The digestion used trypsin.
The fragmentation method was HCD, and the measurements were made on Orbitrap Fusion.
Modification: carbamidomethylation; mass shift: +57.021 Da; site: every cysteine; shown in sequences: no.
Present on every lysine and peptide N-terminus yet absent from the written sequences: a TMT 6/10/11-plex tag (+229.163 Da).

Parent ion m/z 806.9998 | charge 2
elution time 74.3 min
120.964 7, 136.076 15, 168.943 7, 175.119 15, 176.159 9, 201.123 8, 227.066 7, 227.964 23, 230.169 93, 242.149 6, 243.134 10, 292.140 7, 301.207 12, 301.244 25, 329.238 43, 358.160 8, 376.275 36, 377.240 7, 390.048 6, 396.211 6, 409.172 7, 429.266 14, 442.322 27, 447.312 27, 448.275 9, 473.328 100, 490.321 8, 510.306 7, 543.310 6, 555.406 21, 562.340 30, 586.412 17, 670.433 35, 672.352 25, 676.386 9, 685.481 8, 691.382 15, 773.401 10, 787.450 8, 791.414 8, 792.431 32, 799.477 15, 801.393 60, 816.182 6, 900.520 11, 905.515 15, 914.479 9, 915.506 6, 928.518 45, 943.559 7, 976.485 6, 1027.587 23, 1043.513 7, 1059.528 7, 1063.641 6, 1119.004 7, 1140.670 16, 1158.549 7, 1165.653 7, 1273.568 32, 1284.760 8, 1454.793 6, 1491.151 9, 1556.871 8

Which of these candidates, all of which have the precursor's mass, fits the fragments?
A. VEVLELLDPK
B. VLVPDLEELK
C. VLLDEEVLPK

C fits best.

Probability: 0.99
Peak annotations:
376.275 → y1
473.328 → y2
586.412 → y3
685.481 → y4
943.559 → y6
1284.760 → y9
329.238 → b1
442.322 → b2
555.406 → b3
670.433 → b4
799.477 → b5
928.518 → b6
1027.587 → b7
1140.670 → b8
301.244 → a1
900.520 → a6
358.160 → LDE internal
230.169 → cleaved tag